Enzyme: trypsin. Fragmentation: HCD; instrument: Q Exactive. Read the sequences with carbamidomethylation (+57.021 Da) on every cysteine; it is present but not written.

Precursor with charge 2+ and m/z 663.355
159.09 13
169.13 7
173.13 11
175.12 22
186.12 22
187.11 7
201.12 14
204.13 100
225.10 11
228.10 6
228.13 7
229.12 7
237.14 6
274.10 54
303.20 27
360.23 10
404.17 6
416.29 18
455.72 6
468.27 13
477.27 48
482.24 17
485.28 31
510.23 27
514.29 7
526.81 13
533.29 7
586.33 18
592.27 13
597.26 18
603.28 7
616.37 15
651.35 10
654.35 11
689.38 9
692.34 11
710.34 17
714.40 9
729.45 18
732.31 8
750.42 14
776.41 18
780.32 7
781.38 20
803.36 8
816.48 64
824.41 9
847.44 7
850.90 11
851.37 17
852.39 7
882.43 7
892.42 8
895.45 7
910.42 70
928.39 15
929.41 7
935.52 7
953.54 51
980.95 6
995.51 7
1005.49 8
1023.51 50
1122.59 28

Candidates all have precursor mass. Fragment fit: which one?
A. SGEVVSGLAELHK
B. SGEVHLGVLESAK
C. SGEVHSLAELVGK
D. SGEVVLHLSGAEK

Best fit: C

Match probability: 99%
What each peak is:
173.13: SL-CO internal
186.12: y2-H2O
187.11: y2-NH3
201.12: SL internal
204.13: y2
225.10: HS internal
229.12: EV internal
237.14: VH internal
274.10: b3
303.20: y3
416.29: y4
455.72: b9++
468.27: y9-H2O++
477.27: y9++
482.24: a5
510.23: b5
526.81: y10++
597.26: b6
616.37: y6
654.35: precursor-H2O++
692.34: b7-H2O
710.34: b7
729.45: y7
781.38: b8
816.48: y8
882.43: a9
892.42: b9-H2O
910.42: b9
935.52: y9-H2O
953.54: y9
995.51: a10
1005.49: b10-H2O
1023.51: b10
1122.59: b11